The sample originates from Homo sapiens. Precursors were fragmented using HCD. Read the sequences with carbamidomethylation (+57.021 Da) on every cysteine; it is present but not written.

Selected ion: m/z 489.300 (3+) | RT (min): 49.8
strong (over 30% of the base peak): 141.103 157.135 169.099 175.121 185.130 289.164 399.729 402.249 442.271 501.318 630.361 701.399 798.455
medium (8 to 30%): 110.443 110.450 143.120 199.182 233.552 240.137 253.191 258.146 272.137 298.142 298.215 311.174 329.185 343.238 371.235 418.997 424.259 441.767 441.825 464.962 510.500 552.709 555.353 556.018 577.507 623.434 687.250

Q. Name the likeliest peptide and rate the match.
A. ALLLSGIPAEVINR
Certainty: 0.99

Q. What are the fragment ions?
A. y1 (175.121), y2 (289.164), y3 (402.249), y4 (501.318), y5 (630.361), y6 (701.399), y7 (798.455), y7^2+ (399.729), b2 (185.130), b3 (298.215), b6 (555.353), y2-NH3 (272.137), a2 (157.135), int(PA-CO) (141.103), int(PA) (169.099), int(LSG-H2O) (240.137), int(LSG) (258.146), int(PAE) (298.142)

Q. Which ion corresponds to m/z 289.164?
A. The ion y2 gives the peak at m/z 289.164; it corresponds to the last 2 residues (NR), charge 1+.

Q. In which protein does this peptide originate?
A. Guided entry of tail-anchored proteins factor CAMLG (CAMLG, P49069), residues 246 to 259.

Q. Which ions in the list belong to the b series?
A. b2, b3 and b6.

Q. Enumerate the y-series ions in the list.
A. y1, y2, y3, y4, y5, y6 and y7.